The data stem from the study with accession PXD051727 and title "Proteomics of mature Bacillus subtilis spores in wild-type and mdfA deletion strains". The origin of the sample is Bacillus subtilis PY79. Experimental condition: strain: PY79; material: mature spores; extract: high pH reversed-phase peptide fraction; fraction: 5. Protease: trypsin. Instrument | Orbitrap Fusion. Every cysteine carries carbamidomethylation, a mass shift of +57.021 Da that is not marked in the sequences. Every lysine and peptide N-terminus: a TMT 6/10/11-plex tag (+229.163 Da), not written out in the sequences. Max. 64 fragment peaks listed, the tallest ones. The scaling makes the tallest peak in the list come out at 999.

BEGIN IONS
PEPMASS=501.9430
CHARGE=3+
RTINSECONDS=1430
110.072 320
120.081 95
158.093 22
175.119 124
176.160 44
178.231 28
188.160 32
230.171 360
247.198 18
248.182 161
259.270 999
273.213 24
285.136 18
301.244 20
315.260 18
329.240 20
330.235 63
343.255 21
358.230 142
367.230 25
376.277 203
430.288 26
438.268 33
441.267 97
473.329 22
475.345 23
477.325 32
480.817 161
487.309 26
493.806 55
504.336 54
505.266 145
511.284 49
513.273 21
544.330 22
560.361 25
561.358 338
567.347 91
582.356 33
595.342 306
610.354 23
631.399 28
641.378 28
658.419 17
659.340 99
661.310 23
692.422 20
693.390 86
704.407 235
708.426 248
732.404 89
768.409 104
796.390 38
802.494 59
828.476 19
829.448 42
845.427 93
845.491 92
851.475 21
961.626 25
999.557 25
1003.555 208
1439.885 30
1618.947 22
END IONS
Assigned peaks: 376.277 -> y1 +K, 504.336 -> y2 +Q, 561.358 -> y3 +G, 708.426 -> y4 +F, 845.491 -> y5 +H, 999.557 -> y7 +PG, 358.230 -> b1 +Q, 505.266 -> b2 +M[+15.9949], 659.340 -> b4 +PG, 487.309 -> y2-NH3, 544.330 -> y3-NH3, 441.267 -> b2-CH4SO, 595.342 -> b4-CH4SO, 732.404 -> b5-CH4SO, 330.235 -> a1, 110.072 -> imm. H, 120.081 -> imm. F, 230.171 -> whole tag
Matches:
* QM[+15.9949]PGHFGQK (prob. 99%)
Formula: C61[13C]8H108N16[15N]2O17S
Monoisotopic mass: 1502.8070 Da
Cleavages seen: 7 of 8
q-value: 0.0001
Protein: 2-oxoisovalerate dehydrogenase subunit alpha (bfmBAA, P37940)
Order taken from the database: P3-G4